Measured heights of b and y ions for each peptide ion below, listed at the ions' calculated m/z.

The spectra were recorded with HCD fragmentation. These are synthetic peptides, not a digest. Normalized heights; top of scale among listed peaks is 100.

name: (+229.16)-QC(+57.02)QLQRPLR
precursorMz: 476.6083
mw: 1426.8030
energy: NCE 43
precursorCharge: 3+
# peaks
1) 1070.589 <3> [y8]
2) 887.461 <4> [b5]
3) 759.402 <10> [b4]
4) 646.318 <41> [b3]
5) 627.353 <5> [b8++]
6) 570.811 <3> [b7++]
7) 541.357 <2> [y4]
8) 535.798 <12> [y8++]
9) 522.285 <9> [b6++]
10) 518.259 <50> [b2]
11) 455.783 <3> [y7++]
12) 391.753 <5> [y6++]
13) 385.256 <76> [y3]
14) 358.229 <68> [b1]
15) 335.211 <4> [y5++]
16) 288.203 <9> [y2]
17) 271.182 <8> [y4++]
18) 193.132 <6> [y3++]
19) 175.119 <100> [y1]

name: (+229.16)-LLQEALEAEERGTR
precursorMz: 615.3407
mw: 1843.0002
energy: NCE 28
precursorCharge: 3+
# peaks
1) 835.452 <4> [b13++]
2) 784.477 <7> [b5]
3) 756.417 <3> [b11++]
4) 751.384 <8> [y13++]
5) 713.440 <10> [b4]
6) 694.842 <2> [y12++]
7) 584.397 <4> [b3]
8) 566.291 <35> [y10++]
9) 530.773 <3> [y9++]
10) 489.289 <2> [y4]
11) 474.231 <3> [y8++]
12) 456.338 <4> [b2]
13) 409.709 <91> [y7++]
14) 374.191 <2> [y6++]
15) 343.254 <18> [b1]
16) 333.188 <12> [y3]
17) 309.670 <100> [y5++]
18) 276.167 <2> [y2]
19) 245.148 <95> [y4++]
20) 175.119 <28> [y1]

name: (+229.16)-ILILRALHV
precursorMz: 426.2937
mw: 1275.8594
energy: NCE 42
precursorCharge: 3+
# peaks
1) 934.620 <2> [y8]
2) 909.645 <1> [b6]
3) 838.608 <5> [b5]
4) 708.452 <2> [y6]
5) 682.506 <11> [b4]
6) 595.367 <1> [y5]
7) 580.397 <2> [b8++]
8) 569.422 <26> [b3]
9) 511.868 <11> [b7++]
10) 456.338 <39> [b2]
11) 455.326 <26> [b6++]
12) 439.266 <1> [y4]
13) 419.807 <100> [b5++]
14) 343.254 <29> [b1]
15) 255.145 <12> [y2]
16) 118.086 <7> [y1]

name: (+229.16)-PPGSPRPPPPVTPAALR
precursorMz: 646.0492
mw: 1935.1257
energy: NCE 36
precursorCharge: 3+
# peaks
1) 1115.657 <99> [y11]
2) 1018.604 <23> [y10]
3) 921.552 <44> [y9]
4) 881.514 <43> [b16++]
5) 824.972 <51> [b15++]
6) 824.499 <37> [y8]
7) 821.483 <18> [b6]
8) 805.462 <78> [y16++]
9) 789.454 <37> [b14++]
10) 756.936 <6> [y15++]
11) 728.425 <8> [y14++]
12) 727.446 <6> [y7]
13) 705.409 <58> [b12++]
14) 684.909 <8> [y13++]
15) 665.382 <3> [b5]
16) 654.885 <30> [b11++]
17) 636.383 <15> [y12++]
18) 628.378 <10> [y6]
19) 605.351 <7> [b10++]
20) 568.329 <45> [b4]
21) 558.332 <29> [y11++]
22) 556.824 <5> [b9++]
23) 527.330 <12> [y5]
24) 509.806 <29> [y10++]
25) 508.298 <5> [b8++]
26) 481.297 <7> [b3]
27) 461.279 <32> [y9++]
28) 459.772 <9> [b7++]
29) 412.753 <4> [y8++]
30) 411.245 <100> [b6++]
31) 359.240 <3> [y3]
32) 327.223 <2> [b1]
33) 288.203 <14> [y2]
34) 175.119 <90> [y1]

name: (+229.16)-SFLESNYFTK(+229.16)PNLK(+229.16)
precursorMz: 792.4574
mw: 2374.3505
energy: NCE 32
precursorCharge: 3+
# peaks
1) 1318.652 <5> [b9]
2) 1305.829 <3> [y7]
3) 1217.604 <6> [b8]
4) 1158.761 <7> [y6]
5) 1070.536 <10> [b7]
6) 1057.713 <6> [y5]
7) 1030.085 <11> [y13++]
8) 1000.548 <7> [b13++]
9) 956.551 <11> [y12++]
10) 944.006 <7> [b12++]
11) 907.472 <15> [b6]
12) 900.009 <12> [y11++]
13) 886.985 <2> [b11++]
14) 838.458 <87> [b10++]
15) 835.488 <23> [y10++]
16) 791.971 <44> [y9++]
17) 734.950 <10> [y8++]
18) 706.397 <20> [b4]
19) 700.456 <100> [y4]
20) 653.418 <14> [y7++]
21) 603.403 <5> [y3]
22) 579.884 <16> [y6++]
23) 577.355 <14> [b3]
24) 529.360 <20> [y5++]
25) 489.360 <8> [y2]
26) 464.271 <14> [b2]
27) 376.276 <21> [y1]
28) 350.731 <2> [y4++]
29) 317.202 <15> [b1]

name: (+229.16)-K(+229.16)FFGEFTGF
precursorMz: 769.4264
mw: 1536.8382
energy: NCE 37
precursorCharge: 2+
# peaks
1) 1214.697 <8> [b6]
2) 1067.629 <22> [b5]
3) 938.586 <9> [b4]
4) 881.565 <8> [b3]
5) 734.497 <6> [b2]
6) 686.887 <14> [b8++]
7) 658.376 <22> [b7++]
8) 607.852 <42> [b6++]
9) 587.428 <11> [b1]
10) 534.318 <100> [b5++]
11) 471.224 <2> [y4]
12) 469.797 <11> [b4++]
13) 324.155 <4> [y3]
14) 223.108 <8> [y2]
15) 166.086 <12> [y1]

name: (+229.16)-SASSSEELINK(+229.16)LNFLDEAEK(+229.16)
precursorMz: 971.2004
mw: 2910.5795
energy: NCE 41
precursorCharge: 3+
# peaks
1) 1307.704 <12> [y9]
2) 1247.632 <14> [b10]
3) 1194.620 <21> [y8]
4) 1133.589 <22> [b9]
5) 1104.102 <13> [b16++]
6) 1080.578 <12> [y7]
7) 1020.505 <49> [b8]
8) 946.548 <5> [y12++]
9) 933.509 <22> [y6]
10) 916.512 <25> [b13++]
11) 907.421 <100> [b7]
12) 890.006 <8> [y11++]
13) 859.490 <17> [b12++]
14) 832.985 <8> [y10++]
15) 820.425 <38> [y5]
16) 802.948 <38> [b11++]
17) 778.378 <48> [b6]
18) 705.398 <67> [y4]
19) 649.335 <24> [b5]
20) 576.355 <47> [y3]
21) 562.303 <26> [b4]
22) 505.318 <33> [y2]
23) 475.271 <35> [b3]
24) 388.239 <46> [b2]
25) 376.276 <100> [y1]
26) 317.202 <68> [b1]

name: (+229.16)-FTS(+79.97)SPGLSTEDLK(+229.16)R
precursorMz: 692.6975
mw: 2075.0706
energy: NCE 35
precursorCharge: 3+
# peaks
1) 1344.768 <7> [y10]
2) 1077.610 <6> [y7]
3) 990.578 <4> [y6]
4) 886.391 <4> [b6]
5) 716.404 <38> [y11++]
6) 672.888 <52> [y10++]
7) 645.461 <9> [y3]
8) 624.361 <8> [y9++]
9) 595.851 <5> [y8++]
10) 539.309 <10> [y7++]
11) 532.377 <2> [y2]
12) 495.793 <6> [y6++]
13) 478.286 <14> [b2]
14) 445.269 <2> [y5++]
15) 380.748 <40> [y4++]
16) 377.239 <30> [b1]
17) 323.234 <100> [y3++]
18) 266.692 <5> [y2++]
19) 175.119 <44> [y1]

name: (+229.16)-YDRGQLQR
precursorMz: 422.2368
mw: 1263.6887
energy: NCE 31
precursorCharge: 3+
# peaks
1) 721.383 <4> [b4]
2) 601.342 <22> [y5]
3) 545.796 <27> [b7++]
4) 544.320 <4> [y4]
5) 508.260 <55> [b2]
6) 481.766 <17> [b6++]
7) 436.738 <33> [y7++]
8) 425.224 <14> [b5++]
9) 416.262 <10> [y3]
10) 393.234 <11> [b1]
11) 379.225 <100> [y6++]
12) 361.195 <4> [b4++]
13) 332.684 <12> [b3++]
14) 303.178 <9> [y2]
15) 175.119 <37> [y1]

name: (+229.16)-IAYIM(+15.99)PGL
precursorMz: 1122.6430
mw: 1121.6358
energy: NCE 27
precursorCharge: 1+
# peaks
1) 991.548 <7> [b7]
2) 934.527 <1> [b6]
3) 837.474 <100> [b5]
4) 780.396 <3> [y7]
5) 709.359 <2> [y6]
6) 690.439 <86> [b4]
7) 577.355 <48> [b3]
8) 433.212 <8> [y4]
9) 414.291 <26> [b2]
10) 343.254 <15> [b1]
11) 286.176 <8> [y3]